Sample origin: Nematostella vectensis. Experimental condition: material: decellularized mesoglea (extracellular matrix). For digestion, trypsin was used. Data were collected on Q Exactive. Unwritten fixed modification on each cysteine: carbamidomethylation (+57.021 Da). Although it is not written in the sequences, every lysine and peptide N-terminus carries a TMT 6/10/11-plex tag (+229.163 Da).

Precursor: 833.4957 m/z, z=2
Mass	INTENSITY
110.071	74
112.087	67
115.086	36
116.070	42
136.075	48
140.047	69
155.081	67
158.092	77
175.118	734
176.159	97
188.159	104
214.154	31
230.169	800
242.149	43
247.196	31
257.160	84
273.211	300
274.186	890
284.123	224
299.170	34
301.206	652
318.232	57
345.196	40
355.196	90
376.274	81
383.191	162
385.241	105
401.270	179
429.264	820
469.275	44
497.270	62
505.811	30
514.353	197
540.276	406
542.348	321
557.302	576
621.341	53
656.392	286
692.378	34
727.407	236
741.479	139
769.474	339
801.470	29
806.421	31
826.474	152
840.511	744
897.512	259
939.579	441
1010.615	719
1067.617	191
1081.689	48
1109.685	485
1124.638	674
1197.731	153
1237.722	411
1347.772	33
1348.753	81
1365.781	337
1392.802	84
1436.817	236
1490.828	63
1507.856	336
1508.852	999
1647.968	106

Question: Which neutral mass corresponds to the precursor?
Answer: 1664.977 Da; that is (m/z − 1.00728) times 2.

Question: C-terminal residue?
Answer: Arginine (R).

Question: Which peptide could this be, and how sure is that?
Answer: AQLGGLAVAVPGEVR (0.99)

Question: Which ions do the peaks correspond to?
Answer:
175.118 y1
274.186 y2
557.302 y5
727.407 y7
826.474 y8
897.512 y9
1067.617 y11
1124.638 y12
1237.722 y13
1365.781 y14
301.206 b1
429.264 b2
542.348 b3
656.392 b5
769.474 b6
840.511 b7
939.579 b8
1010.615 b9
1109.685 b10
1392.802 b13
158.092 y1-NH3
257.160 y2-NH3
540.276 y5-NH3
1347.772 y14-H2O
1348.753 y14-NH3
273.211 a1
401.270 a2
514.353 a3
741.479 a6
1081.689 a10
155.081 internal PG
214.154 internal QL-CO
242.149 internal QL
284.123 internal PGE
299.170 internal QLG
383.191 internal VPGE
112.087 immonium R-NH3
230.169 cleaved tag

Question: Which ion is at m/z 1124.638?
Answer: The annotation at m/z 1124.638 is y12, which stands for the last 12 residues (GGLAVAVPGEVR), charge 1+.

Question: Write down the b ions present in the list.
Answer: b1, b2, b3, b5, b6, b7, b8, b9, b10 and b13.

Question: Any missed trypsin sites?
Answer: No missed cleavages.